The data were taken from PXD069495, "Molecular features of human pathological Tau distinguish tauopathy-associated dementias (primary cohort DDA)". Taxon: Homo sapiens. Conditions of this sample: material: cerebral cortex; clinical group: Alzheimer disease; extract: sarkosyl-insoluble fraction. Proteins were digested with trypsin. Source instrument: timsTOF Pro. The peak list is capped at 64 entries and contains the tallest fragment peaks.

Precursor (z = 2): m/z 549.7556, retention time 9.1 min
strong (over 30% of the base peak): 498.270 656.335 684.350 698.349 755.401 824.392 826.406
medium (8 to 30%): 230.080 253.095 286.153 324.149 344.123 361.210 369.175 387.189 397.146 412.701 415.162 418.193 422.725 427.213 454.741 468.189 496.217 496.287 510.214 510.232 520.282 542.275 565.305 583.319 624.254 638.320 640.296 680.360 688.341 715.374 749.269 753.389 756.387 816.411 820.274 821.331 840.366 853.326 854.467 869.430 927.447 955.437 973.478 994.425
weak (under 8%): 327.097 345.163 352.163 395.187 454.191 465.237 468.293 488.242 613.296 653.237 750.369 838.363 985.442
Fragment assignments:
  361.210 y(3)
  498.270 y(4)
  684.350 y(5)
  869.430 y(7)
  230.080 b(2)
  344.123 b(3)
  415.162 b(4)
  853.326 b(7)
  327.097 b(3)-NH3
  397.146 b(4)-H2O
  468.189 b(8)-NH3++
  352.163 int HDV
  395.187 int AWH
  510.214 int AWHD
Match: NDNAWHDVK [0.99]
Chemical formula: C47H67N15O16
Calculated monoisotopic mass: 1097.4890 Da
Precursor mass error: +6.9 ppm
Explained intensity: 24%
Bond coverage: 6 of 8
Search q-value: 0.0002
Termini: one end was not made by the enzyme